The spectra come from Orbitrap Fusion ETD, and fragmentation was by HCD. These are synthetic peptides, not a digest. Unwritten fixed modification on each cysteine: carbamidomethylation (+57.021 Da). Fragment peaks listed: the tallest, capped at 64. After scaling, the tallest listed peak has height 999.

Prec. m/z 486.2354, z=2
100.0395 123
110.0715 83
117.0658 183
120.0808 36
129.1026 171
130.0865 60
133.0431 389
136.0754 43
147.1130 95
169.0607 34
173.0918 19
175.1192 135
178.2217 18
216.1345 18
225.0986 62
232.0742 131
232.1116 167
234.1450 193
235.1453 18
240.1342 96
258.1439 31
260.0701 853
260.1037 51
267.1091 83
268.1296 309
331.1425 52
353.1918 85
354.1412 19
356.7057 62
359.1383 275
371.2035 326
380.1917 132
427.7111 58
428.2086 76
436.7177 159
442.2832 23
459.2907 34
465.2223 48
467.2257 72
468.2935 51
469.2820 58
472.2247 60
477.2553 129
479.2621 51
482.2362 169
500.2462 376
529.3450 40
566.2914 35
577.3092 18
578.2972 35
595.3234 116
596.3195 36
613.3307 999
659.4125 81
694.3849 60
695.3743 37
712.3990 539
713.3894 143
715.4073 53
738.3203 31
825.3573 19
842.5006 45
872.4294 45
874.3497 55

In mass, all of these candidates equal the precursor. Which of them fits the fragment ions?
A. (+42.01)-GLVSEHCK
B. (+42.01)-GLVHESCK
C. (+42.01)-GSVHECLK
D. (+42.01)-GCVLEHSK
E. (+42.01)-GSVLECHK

D - (+42.01)-GCVLEHSK. Matched b and y ions stand at 5 for A, 6 for B, 5 for C, 15 for D and 5 for E.

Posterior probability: 90%
Ion assignments:
100.0395 → b1
110.0715 → Imm-H
129.1026 → y1-H2O
130.0865 → y1-NH3
133.0431 → Imm-C(cam)
147.1130 → y1
216.1345 → y2-H2O
225.0986 → internal-HS
232.0742 → a2
234.1450 → y2
260.0701 → b2
267.1091 → internal-EH
331.1425 → a3
353.1918 → y3-H2O
354.1412 → internal-EHS
356.7057 → y6^2
359.1383 → b3
371.2035 → y3
380.1917 → internal-LEH
427.7111 → y7-H2O^2
428.2086 → y7-NH3^2
436.7177 → y7^2
467.2257 → internal-LEHS
472.2247 → b4
479.2621 → internal-VLEH
482.2362 → y4-H2O
500.2462 → y4
595.3234 → y5-H2O
613.3307 → y5
694.3849 → y6-H2O
695.3743 → y6-NH3
712.3990 → y6
738.3203 → b6
825.3573 → b7
872.4294 → y7